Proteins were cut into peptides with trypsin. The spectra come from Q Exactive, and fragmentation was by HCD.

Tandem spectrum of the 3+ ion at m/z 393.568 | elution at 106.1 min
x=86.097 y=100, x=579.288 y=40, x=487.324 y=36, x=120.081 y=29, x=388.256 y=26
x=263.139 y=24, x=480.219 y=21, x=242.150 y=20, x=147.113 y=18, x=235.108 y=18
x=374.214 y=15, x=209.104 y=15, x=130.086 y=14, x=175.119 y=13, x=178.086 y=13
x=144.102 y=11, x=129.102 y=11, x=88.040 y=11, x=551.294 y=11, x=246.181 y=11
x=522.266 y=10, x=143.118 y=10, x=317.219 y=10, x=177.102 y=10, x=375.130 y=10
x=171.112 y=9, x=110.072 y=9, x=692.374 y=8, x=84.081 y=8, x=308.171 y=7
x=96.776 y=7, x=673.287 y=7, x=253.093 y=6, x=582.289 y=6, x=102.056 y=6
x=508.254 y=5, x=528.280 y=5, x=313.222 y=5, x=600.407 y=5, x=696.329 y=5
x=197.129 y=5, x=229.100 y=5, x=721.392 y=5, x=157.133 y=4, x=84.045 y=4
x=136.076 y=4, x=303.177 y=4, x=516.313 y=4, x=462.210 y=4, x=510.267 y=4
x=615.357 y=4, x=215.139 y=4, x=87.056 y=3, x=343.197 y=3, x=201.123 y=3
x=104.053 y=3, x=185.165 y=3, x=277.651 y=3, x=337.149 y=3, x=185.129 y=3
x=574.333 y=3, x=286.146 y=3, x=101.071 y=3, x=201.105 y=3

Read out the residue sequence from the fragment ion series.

In neutral form, the 3+ precursor at m/z 393.568 has a mass of 1177.682 Da.

y series, reading in from the C-terminus, initial value water plus a proton (19.018):
y1 147.113: +128.095 = K
y2 246.181: +99.068 = V
y3 317.219: +71.038 = A
y4 388.256: +71.037 = A
y5 487.324: +99.068 = V
y6 600.407: +113.083 = L/I
From the final y ion to the whole peptide (MH+): 578.28 = an open gap

b series, reading in from the N-terminus, initial value a proton (1.007):
b2 209.104: +208.097 = tentatively A + H, order unknown
b3 308.171: +99.067 = V
b5 480.219: +172.048 = tentatively D + G, order unknown
b6 579.288: +99.069 = V
b7 692.374: +113.086 = L/I

The steps fix {208.097}V{172.048}VLVAAVK, where a mass stands for residues that they leave open. Any L could be I.

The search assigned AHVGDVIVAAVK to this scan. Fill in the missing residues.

Gap 208.097 -> AH (208.096)
Gap 172.048 -> GD (172.048)
The whole peptide comes to 1177.682 Da, against 1177.682 measured.

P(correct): 99%
Assignments:
| m/z | ion |
|---|---|
| 147.113 | y1 |
| 246.181 | y2 |
| 317.219 | y3 |
| 388.256 | y4 |
| 487.324 | y5 |
| 600.407 | y6 |
| 209.104 | b2 |
| 308.171 | b3 |
| 480.219 | b5 |
| 579.288 | b6 |
| 692.374 | b7 |
| 129.102 | y1-H2O |
| 130.086 | y1-NH3 |
| 462.210 | b5-H2O |
| 551.294 | a6 |
| 143.118 | internal-VA-CO |
| 171.112 | internal-VA |
| 242.150 | internal-VAA |
| 84.081 | Imm-K-NH3 |
| 86.097 | Imm-L/I |
| 88.040 | Imm-D |
| 110.072 | Imm-H |